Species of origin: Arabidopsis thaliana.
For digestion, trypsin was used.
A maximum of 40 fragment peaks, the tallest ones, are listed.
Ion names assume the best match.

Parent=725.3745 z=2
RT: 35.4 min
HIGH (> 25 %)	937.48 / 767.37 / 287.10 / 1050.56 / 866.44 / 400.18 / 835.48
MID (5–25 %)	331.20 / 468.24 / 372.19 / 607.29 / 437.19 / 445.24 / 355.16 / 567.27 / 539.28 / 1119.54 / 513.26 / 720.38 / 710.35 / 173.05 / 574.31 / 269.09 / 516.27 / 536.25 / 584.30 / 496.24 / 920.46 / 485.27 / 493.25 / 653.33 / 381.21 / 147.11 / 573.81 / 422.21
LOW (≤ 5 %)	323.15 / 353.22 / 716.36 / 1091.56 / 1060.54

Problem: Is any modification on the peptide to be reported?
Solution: No, nothing to report.

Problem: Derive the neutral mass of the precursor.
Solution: 1448.734 Da; that is (m/z − 1.00728) times 2.

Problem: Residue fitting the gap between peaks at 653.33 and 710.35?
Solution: The spacing of 57.02 matches glycine (G), whose residue mass is 57.02.

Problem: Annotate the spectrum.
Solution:
147.11 → y1
331.20 → y3
445.24 → y4
516.27 → y5
653.33 → y6
710.35 → y7
767.37 → y8
866.44 → y9
937.48 → y10
1050.56 → y11
173.05 → b2
287.10 → b3
400.18 → b4
513.26 → b5
584.30 → b6
1119.54 → b12
920.46 → y10-17
573.81 → y12-17(2+)
269.09 → b3-18
496.24 → b5-17
567.27 → b6-17
372.19 → a4
485.27 → a5
1091.56 → a12
716.36 → parent-18(2+)
323.15 → int. HAN

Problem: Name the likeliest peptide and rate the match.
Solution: DGNLLAVGGHANPSK, probability 0.99

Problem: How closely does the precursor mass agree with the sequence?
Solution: From the calculated m/z, 725.3759, an error of -1.9 ppm follows.

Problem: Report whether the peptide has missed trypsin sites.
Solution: None.